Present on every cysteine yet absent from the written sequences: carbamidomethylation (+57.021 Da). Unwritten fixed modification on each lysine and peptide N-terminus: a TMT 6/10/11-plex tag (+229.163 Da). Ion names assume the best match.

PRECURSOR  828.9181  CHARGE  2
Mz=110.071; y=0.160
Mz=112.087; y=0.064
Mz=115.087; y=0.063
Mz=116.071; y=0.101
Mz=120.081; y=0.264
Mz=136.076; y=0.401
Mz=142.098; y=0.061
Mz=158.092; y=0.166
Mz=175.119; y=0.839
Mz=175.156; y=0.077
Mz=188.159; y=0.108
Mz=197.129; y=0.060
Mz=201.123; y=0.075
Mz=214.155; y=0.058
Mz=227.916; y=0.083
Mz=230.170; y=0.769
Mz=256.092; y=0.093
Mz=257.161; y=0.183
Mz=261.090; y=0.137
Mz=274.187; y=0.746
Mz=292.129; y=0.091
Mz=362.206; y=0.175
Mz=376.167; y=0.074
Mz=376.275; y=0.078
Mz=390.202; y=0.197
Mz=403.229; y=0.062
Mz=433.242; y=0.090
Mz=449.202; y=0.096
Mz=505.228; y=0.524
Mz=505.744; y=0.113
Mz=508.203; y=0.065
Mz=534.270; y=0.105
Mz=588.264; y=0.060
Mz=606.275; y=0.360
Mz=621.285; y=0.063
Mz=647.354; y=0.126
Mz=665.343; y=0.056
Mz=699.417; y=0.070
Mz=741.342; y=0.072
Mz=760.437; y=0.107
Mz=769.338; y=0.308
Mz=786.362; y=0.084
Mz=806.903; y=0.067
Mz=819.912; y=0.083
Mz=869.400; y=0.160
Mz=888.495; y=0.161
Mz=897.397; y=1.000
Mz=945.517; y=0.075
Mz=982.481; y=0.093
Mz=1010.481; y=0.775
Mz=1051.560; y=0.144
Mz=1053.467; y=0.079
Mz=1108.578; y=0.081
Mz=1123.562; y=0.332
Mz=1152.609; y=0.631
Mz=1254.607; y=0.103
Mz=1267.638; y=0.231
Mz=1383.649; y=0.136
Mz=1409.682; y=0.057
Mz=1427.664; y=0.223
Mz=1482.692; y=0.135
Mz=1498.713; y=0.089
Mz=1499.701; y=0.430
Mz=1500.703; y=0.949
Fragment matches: y1 (175.12); y2 (274.19); y3 (403.23); y4 (534.27); y5 (647.35); y6 (760.44); y7 (888.50); y8 (1051.56); y9 (1152.61); y10 (1267.64); b1 (390.20); b2 (505.23); b3 (606.28); b4 (769.34); b5 (897.40); b6 (1010.48); b7 (1123.56); b8 (1254.61); b9 (1383.65); y1-NH3 (158.09); y2-NH3 (257.16); b3-H2O (588.26); a1 (362.21); a4 (741.34); a5 (869.40); a6 (982.48); precursor-H2O²⁺ (819.91); internal ME (261.09); internal YQ (292.13); internal DTYQ (508.20); R-NH3 immonium (112.09); Y immonium (136.08); whole tag (230.17)
Suggested sequence: CDTYQLIMEVR, probability 99%
Formula: C68[13C]4H118N17[15N]O22S2; Calculated mass: 1655.8214 Da; Error: +0.1 ppm; Share of listed intensity explained: 70%; Cleavages seen: 10 of 10; Protein match: Desmocollin-1 (DSC1, Q08554); Observed mass: 1655.822 Da; Order taken from the database: none

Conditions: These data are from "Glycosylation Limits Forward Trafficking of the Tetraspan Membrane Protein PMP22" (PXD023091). Organism: Homo sapiens. The sample: strain: HEK293; material: cell lysate; treatment: anti-myc co-immunoprecipitation (PMP22 bait); extract: anti-myc immunoprecipitate; method: TMT 6-plex, MudPIT LC-MS/MS. The proteins were cleaved with trypsin. Fragmented by HCD.